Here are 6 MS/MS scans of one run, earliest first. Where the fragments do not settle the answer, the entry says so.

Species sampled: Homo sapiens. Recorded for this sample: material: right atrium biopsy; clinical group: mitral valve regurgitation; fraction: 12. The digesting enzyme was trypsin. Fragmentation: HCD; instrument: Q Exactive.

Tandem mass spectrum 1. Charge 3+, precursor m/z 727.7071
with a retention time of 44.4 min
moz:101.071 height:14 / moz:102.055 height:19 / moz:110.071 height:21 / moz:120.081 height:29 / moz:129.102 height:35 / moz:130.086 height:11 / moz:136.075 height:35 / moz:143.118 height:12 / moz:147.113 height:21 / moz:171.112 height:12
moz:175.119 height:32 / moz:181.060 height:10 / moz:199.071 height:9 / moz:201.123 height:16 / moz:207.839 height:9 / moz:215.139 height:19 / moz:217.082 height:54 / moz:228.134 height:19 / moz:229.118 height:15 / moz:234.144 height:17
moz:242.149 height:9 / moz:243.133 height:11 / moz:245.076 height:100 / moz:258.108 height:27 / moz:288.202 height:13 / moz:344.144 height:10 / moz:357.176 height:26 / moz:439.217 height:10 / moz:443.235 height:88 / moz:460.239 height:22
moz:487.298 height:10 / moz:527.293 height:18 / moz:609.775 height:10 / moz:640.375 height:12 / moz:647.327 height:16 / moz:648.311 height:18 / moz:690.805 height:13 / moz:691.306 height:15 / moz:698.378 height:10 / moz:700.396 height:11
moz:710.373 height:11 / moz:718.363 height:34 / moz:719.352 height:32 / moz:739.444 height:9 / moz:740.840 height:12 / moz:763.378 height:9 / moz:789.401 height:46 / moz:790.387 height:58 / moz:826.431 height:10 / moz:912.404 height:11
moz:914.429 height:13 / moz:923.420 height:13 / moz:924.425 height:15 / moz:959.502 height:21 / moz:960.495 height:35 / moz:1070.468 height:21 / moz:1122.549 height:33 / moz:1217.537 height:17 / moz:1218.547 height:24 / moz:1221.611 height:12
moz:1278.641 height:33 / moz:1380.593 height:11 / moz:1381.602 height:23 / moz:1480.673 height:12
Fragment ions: a2+ = 101.071; imm. E = 102.055; imm. H = 110.071; y1+ = 175.119; int(GLA) = 242.149; b3+ = 258.108; y5+ = 648.311; y6+ = 719.352; y16++ = 763.378; y7+ = 790.387; y9+ = 960.495; b13+ = 1122.549; b14+ = 1221.611; b15+ = 1278.641
Proposed sequence: AGESVLVHGASGGVGLAAC(cam)Q(deam)IAR (35%)

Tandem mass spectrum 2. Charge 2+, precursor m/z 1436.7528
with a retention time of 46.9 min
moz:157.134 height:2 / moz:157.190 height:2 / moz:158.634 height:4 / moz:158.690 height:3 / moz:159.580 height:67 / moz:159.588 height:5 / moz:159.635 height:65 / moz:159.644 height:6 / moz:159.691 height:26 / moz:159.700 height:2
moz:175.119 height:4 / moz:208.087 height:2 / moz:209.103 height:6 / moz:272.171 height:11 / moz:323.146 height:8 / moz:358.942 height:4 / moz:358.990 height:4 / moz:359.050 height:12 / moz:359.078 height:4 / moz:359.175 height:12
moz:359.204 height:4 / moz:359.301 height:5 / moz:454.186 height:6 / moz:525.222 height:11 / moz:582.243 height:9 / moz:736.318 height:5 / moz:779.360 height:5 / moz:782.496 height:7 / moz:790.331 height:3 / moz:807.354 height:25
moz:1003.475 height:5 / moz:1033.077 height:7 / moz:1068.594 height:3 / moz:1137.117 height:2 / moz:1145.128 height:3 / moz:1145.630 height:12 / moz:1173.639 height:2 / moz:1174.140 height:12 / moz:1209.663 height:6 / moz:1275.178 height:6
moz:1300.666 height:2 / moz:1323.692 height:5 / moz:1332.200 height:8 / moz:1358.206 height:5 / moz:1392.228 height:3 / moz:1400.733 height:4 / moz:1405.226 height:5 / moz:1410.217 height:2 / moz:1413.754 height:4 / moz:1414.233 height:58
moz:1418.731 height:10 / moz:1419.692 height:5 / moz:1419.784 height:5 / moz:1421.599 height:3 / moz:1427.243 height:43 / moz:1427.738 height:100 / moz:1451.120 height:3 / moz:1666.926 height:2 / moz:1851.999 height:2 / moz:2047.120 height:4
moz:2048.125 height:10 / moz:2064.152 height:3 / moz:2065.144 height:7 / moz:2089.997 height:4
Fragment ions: y1+ = 175.119; b2+ = 209.103; y2+ = 272.171; b3+ = 323.146; b4+ = 454.186; b5+ = 525.222; b6+ = 582.243; b8+ = 736.318; a9+ = 779.360; y6+ = 782.496; b9-NH3+ = 790.331; b9+ = 807.354; b11+ = 1003.475; y18++ = 1033.077; y19++ = 1068.594; y21-NH3++ = 1137.117; y21++ = 1145.630; y22++ = 1174.140; y23++ = 1209.663; y24++ = 1275.178; b25++ = 1300.666; y25-NH3++ = 1323.692; y25++ = 1332.200; y26-NH3++ = 1392.228; y26++ = 1400.733; y12-NH3+ = 1419.784; precursor-H2O++ = 1427.243; precursor-NH3++ = 1427.738; y14+ = 1666.926; y16-NH3+ = 1851.999; y18-H2O+ = 2047.120; y18-NH3+ = 2048.125; y18+ = 2065.144; b21+ = 2089.997
Proposed sequence: AHNMAGPGAPVTTTEPVTVQ(deam)EILQRPR via the M+1 peak (85%)

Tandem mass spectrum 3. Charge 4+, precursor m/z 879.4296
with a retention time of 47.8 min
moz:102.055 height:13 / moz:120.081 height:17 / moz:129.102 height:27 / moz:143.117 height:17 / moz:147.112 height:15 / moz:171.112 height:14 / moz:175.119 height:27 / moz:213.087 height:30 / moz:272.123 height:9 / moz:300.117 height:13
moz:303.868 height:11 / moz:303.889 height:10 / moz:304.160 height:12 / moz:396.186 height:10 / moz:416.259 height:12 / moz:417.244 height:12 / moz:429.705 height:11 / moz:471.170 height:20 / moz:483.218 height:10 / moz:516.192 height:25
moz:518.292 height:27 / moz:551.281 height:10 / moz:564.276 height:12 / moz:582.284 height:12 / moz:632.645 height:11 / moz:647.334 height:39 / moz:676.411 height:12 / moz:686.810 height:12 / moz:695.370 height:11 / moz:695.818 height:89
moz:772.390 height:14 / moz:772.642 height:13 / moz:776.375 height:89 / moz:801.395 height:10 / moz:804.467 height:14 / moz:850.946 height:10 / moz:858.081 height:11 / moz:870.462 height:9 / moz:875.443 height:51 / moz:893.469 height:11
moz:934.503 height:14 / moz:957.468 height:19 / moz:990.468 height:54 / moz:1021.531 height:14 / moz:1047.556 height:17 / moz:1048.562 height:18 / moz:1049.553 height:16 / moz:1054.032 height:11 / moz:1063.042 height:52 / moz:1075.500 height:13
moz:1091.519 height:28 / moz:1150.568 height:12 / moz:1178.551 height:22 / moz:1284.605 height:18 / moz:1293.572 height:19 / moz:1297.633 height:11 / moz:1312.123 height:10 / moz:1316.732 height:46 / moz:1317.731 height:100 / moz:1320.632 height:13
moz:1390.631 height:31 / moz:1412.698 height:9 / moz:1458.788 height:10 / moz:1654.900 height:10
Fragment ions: a1+ = 102.055; int(GL-CO) = 143.117; int(GL) = 171.112; y1+ = 175.119; int(PD) = 213.087; int(PN(deam)S) = 300.117; y2+ = 304.160; b4-H2O+ = 396.186; y3+ = 417.244; int(PDEE) = 471.170; b5-H2O+ = 483.218; int(PN(deam)STD) = 516.192; y4+ = 518.292; b6-H2O+ = 582.284; y5+ = 647.334; y12-H2O++ = 686.810; b7-H2O+ = 695.370; y12++ = 695.818; y6+ = 776.375; y7+ = 875.443; y8+ = 990.468; b19-H2O++ = 1054.032; b19++ = 1063.042; y9+ = 1091.519; y10+ = 1178.551; y11+ = 1293.572; b24-NH3++ = 1312.123; b24++ = 1320.632; y12+ = 1390.631; b13+ = 1458.788; b15+ = 1654.900
Proposed sequence: EGLNSVIKPTQYKPVPDEEPN(deam)STDVEETLER (90%)

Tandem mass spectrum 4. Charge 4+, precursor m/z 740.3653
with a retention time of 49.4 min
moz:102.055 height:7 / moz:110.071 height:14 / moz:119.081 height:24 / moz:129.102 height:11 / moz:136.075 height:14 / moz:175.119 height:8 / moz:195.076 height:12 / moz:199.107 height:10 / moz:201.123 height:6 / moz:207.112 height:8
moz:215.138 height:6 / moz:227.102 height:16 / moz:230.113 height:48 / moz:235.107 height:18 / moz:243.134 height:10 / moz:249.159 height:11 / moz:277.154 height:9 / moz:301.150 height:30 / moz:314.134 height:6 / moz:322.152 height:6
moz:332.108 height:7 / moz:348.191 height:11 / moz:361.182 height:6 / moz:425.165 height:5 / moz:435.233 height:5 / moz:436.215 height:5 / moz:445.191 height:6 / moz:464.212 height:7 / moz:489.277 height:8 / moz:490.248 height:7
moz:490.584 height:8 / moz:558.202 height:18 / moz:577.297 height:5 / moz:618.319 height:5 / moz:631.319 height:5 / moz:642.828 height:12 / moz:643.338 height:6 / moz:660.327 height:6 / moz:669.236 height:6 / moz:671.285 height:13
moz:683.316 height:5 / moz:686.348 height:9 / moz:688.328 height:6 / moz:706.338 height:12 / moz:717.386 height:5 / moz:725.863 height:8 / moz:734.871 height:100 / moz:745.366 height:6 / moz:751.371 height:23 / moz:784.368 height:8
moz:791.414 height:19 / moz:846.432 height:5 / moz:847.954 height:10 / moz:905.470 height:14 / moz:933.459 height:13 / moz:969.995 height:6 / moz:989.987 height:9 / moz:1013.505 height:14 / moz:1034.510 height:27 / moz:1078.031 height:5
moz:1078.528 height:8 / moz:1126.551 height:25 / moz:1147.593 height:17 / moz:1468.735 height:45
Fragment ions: imm. E = 102.055; imm. H = 110.071; imm. Y = 136.075; y1+ = 175.119; int(EP-CO) = 199.107; int(AY-CO) = 207.112; int(LT) = 215.138; int(EP) = 227.102; b2+ = 230.113; int(AY) = 235.107; int(LE) = 243.134; int(YL-CO) = 249.159; int(YL) = 277.154; b3+ = 301.150; int(PES) = 314.134; int(PSH) = 322.152; int(SED) = 332.108; int(AYL) = 348.191; y3+ = 361.182; int(IPSH) = 435.233; a4+ = 436.215; int(SEDL) = 445.191; b4+ = 464.212; y4+ = 489.277; y13+++ = 490.248; y13+++ isotope = 490.584; int(PESED) = 558.202; b5+ = 577.297; y5+ = 618.319; y11++ = 642.828; int(PESEDL) = 671.285; y12++ = 686.348; b6-H2O+ = 688.328; b6+ = 706.338; y6+ = 717.386; y13-H2O++ = 725.863; y13++ = 734.871; y20+++ = 751.371; y14++ = 791.414; y7+ = 846.432; y15++ = 847.954; y16++ = 905.470; y8+ = 933.459; y17++ = 969.995; y18++ = 1013.505; y9+ = 1034.510; y19++ = 1078.031; y19++ isotope = 1078.528; y20++ = 1126.551; y10+ = 1147.593; y13+ = 1468.735
Proposed sequence: TQAYLEPESEDLIPSHLTSEVEKGER via the M+1 peak (99%)

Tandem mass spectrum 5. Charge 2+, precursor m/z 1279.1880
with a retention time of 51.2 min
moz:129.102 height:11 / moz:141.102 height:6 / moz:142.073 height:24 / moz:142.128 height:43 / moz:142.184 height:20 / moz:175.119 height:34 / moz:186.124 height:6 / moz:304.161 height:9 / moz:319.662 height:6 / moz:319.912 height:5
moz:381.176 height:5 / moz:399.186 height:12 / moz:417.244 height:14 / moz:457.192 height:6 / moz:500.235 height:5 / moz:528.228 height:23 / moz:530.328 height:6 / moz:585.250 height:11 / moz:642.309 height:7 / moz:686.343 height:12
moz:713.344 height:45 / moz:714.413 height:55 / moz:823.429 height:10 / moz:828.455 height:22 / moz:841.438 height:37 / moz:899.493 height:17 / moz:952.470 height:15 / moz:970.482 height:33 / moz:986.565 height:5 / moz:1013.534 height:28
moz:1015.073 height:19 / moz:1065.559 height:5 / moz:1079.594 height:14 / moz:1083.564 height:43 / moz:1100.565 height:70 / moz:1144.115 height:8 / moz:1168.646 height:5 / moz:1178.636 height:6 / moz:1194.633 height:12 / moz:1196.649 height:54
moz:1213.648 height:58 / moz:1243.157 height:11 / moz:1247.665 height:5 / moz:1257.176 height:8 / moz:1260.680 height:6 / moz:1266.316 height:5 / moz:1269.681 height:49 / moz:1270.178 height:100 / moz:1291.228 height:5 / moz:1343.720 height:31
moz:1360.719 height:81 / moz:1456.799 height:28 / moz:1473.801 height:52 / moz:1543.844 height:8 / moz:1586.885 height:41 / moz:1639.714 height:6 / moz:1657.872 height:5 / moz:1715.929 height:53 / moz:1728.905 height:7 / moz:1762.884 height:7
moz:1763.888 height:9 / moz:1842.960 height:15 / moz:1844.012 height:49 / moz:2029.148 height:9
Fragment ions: a2+ = 141.102; y1+ = 175.119; int(GK) = 186.124; y2+ = 304.161; b4-H2O+ = 381.176; b4+ = 399.186; y3+ = 417.244; int(PTEE) = 457.192; a5+ = 500.235; b5+ = 528.228; y4+ = 530.328; b6+ = 585.250; int(PTEEGK) = 642.309; b7+ = 713.344; y6+ = 714.413; b8-H2O+ = 823.429; y7+ = 828.455; b8+ = 841.438; y8+ = 899.493; b9-H2O+ = 952.470; b9+ = 970.482; y17++ = 986.565; y9+ = 1013.534; y18++ = 1015.073; b10-H2O+ = 1065.559; y19++ = 1079.594; b10+ = 1083.564; y10+ = 1100.565; y20++ = 1144.115; a11+ = 1168.646; b11-H2O+ = 1178.636; y21++ = 1194.633; b11+ = 1196.649; y11+ = 1213.648; y22++ = 1243.157; precursor-H2O++ = 1269.681; precursor-NH3++ = 1270.178; b12+ = 1343.720; y12+ = 1360.719; b13+ = 1456.799; y13+ = 1473.801; b14+ = 1543.844; y14+ = 1586.885; b15+ = 1657.872; y15+ = 1715.929; b16+ = 1728.905; b17+ = 1842.960; y16+ = 1844.012; y18+ = 2029.148
Proposed sequence: APTEEGKKELLFLSNANPSLLER via the M+1 peak (99%)

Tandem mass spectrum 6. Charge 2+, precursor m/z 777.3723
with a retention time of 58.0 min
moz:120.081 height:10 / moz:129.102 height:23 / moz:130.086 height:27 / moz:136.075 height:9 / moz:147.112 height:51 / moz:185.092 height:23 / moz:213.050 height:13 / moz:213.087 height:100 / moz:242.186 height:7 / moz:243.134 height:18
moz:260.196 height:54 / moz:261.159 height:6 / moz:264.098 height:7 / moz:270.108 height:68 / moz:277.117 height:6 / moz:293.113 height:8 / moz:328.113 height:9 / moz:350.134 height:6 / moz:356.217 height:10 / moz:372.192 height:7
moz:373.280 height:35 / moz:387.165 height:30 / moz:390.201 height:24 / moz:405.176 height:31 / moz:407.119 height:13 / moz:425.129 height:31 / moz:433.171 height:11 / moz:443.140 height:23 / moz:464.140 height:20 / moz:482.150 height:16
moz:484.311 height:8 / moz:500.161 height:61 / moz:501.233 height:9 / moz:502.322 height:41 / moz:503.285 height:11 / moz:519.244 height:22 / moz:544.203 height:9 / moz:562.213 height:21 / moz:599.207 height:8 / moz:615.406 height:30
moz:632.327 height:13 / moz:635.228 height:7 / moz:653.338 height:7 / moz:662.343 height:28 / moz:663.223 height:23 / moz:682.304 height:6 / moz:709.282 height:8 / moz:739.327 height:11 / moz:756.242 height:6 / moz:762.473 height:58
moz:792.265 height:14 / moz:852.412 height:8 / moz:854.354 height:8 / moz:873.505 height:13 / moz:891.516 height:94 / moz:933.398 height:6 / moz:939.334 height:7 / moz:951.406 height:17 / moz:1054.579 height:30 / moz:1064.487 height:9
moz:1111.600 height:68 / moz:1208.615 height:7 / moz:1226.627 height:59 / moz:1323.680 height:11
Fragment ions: imm. F = 120.081; y1-H2O+ = 129.102; y1-NH3+ = 130.086; imm. Y = 136.075; y1+ = 147.112; int(DP-CO) = 185.092; b2-H2O+ = 213.050; int(DP) = 213.087; y2-H2O+ = 242.186; int(LE) = 243.134; y2+ = 260.196; int(FL) = 261.159; int(PDG) = 270.108; int(EF) = 277.117; int(YE) = 293.113; b3+ = 328.113; int(GYE) = 350.134; int(LEI) = 356.217; int(EFL-H2O) = 372.192; y3+ = 373.280; int(EFL) = 390.201; b4-H2O+ = 425.129; int(PDGY) = 433.171; b4+ = 443.140; b5-H2O+ = 482.150; y4-H2O+ = 484.311; b5+ = 500.161; y4+ = 502.322; int(FLEI) = 503.285; int(EFLE) = 519.244; int(PDGYE) = 562.213; y5+ = 615.406; a6+ = 635.228; y11-H2O++ = 653.338; y11++ = 662.343; b6+ = 663.223; int(PDGYEF) = 709.282; y6+ = 762.473; b7+ = 792.265; y7-H2O+ = 873.505; y7+ = 891.516; b8+ = 939.334; y8+ = 1054.579; y9+ = 1111.600; y10-H2O+ = 1208.615; y10+ = 1226.627; y11+ = 1323.680
Proposed sequence: (fo)-SDPDGYEFLEILK (85%)